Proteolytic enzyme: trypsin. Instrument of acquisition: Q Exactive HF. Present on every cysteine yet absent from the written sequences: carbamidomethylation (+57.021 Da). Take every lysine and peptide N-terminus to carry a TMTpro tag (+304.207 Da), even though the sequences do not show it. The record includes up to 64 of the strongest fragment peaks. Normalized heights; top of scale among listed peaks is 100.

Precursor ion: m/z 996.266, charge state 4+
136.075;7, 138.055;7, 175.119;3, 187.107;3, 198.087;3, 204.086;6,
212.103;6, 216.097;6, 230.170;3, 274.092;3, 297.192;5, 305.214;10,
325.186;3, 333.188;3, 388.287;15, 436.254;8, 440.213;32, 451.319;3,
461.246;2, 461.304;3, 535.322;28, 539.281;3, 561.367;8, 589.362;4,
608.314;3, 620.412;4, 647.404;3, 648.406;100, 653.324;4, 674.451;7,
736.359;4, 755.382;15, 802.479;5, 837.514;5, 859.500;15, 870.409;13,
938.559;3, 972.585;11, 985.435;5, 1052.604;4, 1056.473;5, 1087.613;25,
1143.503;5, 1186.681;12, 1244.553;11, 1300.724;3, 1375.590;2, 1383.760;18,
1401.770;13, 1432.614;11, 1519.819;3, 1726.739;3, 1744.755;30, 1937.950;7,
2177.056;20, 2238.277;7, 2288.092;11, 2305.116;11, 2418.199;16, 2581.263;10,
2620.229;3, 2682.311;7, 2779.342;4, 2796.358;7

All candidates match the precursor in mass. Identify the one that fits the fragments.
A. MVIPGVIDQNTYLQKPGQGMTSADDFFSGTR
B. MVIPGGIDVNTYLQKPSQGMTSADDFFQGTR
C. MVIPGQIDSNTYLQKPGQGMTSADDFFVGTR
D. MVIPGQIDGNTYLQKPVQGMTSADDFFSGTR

Answer: B

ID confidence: 99%
Ions assigned: imm Y at 136.075, y1 at 175.119, internal NT-H2O at 198.087, internal PGG at 212.103, internal NT at 216.097, cleaved tag at 305.214, internal IPGG at 325.186, y3 at 333.188, b1 at 436.254, internal PGGID at 440.213, y4 at 461.246, b2 at 535.322, internal PGGIDV at 539.281, internal QK at 561.367, y5 at 608.314, a3 at 620.412, b3 at 648.406, internal LQK at 674.451, y6 at 755.382, b5 at 802.479, internal YLQK at 837.514, b6 at 859.500, y7 at 870.409, b7 at 972.585, y8 at 985.435, y9 at 1056.473, b8 at 1087.613, y10 at 1143.503, b9 at 1186.681, y11 at 1244.553, b10 at 1300.724, y12 at 1375.590, b11-H2O at 1383.760, b11 at 1401.770, y13 at 1432.614, y16-H2O at 1726.739, y16 at 1744.755, y17 at 2177.056, b15 at 2238.277, y18-NH3 at 2288.092, y18 at 2305.116, y19 at 2418.199, y20 at 2581.263, y21 at 2682.311, y22-NH3 at 2779.342, y22 at 2796.358